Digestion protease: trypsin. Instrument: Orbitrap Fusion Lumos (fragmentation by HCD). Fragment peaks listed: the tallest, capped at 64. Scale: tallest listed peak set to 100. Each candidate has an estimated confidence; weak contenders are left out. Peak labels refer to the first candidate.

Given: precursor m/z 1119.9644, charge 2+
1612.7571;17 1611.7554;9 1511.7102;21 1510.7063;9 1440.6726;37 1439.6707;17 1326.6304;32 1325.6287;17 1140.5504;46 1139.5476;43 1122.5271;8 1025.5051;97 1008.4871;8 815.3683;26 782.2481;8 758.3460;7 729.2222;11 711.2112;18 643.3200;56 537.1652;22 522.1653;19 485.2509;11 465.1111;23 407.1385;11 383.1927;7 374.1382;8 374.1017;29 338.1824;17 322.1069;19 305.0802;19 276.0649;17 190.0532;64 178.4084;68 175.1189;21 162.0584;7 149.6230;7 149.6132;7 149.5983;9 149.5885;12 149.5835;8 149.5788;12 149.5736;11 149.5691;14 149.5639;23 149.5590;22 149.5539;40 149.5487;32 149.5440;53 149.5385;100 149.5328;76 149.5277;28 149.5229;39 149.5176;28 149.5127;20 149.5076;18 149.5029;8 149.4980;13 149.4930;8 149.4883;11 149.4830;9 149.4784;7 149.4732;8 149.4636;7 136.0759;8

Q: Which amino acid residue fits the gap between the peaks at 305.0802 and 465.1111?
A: The match is cysteine (C) with carbamidomethylation: gap 160.0309, residue mass 160.0306.

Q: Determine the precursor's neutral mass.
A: The value is 2237.914 Da, the product of (m/z − 1.00728) and 2.

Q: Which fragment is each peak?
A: imm Y (136.0759); a1 (162.0584); y1 (175.1189); b1 (190.0532); b2 (305.0802); y2 (338.1824); internal PLGD (383.1927); b3 (465.1111); y3 (485.2509); y5 (643.3200); b5-H2O (711.2112); b5 (729.2222); y6 (758.3460); b6-H2O (782.2481); y7 (815.3683); y9-NH3 (1008.4871); y9 (1025.5051); y10-NH3 (1122.5271); y10 (1139.5476); y10 isotope (1140.5504); y11 (1325.6287); y12 (1439.6707); y13 (1510.7063); y14 (1611.7554); y14 isotope (1612.7571)

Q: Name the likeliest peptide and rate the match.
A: [Acetyl]-M[Oxidation]DC[Carbamidomethyl]YTANWNPLGDSAFYR [confident]

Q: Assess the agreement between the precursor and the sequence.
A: Expected m/z 1119.9646; deviation -0.2 ppm.